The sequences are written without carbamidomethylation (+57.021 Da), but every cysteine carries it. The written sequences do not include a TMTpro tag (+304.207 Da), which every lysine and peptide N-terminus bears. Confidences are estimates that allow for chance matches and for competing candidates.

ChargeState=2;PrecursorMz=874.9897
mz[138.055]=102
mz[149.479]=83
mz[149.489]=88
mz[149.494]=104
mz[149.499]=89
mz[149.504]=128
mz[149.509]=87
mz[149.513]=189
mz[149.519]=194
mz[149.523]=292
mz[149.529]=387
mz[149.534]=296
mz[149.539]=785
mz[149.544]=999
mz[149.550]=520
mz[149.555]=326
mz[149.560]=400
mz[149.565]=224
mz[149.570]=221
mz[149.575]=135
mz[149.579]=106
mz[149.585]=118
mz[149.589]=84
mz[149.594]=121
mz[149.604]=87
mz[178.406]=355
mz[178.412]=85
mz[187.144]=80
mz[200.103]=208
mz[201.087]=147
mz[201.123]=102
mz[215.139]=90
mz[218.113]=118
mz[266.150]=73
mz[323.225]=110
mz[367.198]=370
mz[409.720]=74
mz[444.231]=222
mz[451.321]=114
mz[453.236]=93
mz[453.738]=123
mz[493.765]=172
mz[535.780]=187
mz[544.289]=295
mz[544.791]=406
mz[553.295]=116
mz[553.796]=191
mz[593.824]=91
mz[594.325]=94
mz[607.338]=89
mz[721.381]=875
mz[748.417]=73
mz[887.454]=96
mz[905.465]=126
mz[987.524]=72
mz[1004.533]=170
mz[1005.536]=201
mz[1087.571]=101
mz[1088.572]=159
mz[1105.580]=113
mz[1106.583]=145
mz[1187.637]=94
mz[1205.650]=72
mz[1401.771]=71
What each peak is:
- y2, 218.113
- b3, 607.338
- b4, 721.381
- b6, 905.465
- b7, 1004.533
- b8, 1105.580
- y2-H2O, 200.103
- y2-NH3, 201.087
- b6-H2O, 887.454
- b8-H2O, 1087.571
- b7 13C, 1005.536
- b8 13C, 1106.583
Call: SNTNPSVTVITIQA [good, 90%]
Mods: only the fixed ones
Chemical formula: C69[13C]7H130N18[15N]2O26
Precursor error: +0.4 ppm
Matched intensity: 19%
From protein: AP-1 complex subunit gamma-1 (AP1G1, O43747)
Position in protein: 724-737
Protein's organism: Homo sapiens
Precursor neutral mass: 1747.965 Da

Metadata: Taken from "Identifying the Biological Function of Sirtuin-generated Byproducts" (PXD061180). Sample from Homo sapiens. Conditions of this sample: strain: HCT116; material: cell lysate; extract: soluble fraction after 48-58 °C heat gradient; multiplexed treatments: water control, O-acetyl-ADP-ribose, ADP-ribose, nicotinamide, NAD, AMP (1 mM each). The protein sample was treated with trypsin for digestion. The fragmentation method was HCD, and the measurements were made on Orbitrap Fusion Lumos.